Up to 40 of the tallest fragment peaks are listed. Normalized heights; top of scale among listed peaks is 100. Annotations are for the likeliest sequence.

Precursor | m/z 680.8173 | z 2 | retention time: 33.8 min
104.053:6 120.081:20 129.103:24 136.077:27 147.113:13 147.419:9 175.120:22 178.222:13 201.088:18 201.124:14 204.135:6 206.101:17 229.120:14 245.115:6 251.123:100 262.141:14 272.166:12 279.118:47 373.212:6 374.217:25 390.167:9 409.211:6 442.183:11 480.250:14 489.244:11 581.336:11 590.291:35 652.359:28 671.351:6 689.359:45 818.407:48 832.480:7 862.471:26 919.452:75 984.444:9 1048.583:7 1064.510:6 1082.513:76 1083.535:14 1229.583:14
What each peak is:
- a2, 251.123
- y9, 1082.513
- y8, 919.452
- y7, 818.407
- b2, 279.118
- y6, 689.359
- y5, 590.291
- imm. Y, 136.077
- y3, 374.217
- y1, 175.120
- imm. F, 120.081
- y10, 1229.583
- internal-EV, 229.120
- internal-VT, 201.124
- b3, 442.183
- y4, 489.244
- imm. M, 104.053
- y6-H2O, 671.351
- y9-H2O, 1064.510
Best match: MFYTEVTDAQR
Match confidence: 0.99
Competing matches: nothing close
Elemental formula: C59H89N15O20S
Theoretical neutral mass: 1359.6129 Da
Error: +5.2 ppm
Matched intensity: 69%
Backbone bonds with an ion: 9 of 10
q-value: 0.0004
Cleavage: one end was not made by the enzyme
Stretches of unproven order: A9-Q10

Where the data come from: Experimental condition: run type: standard; material: synthetic tryptic peptide pool. Run on Orbitrap Fusion ETD, fragmented with HCD. No biological sample was used; the peptides were synthesised.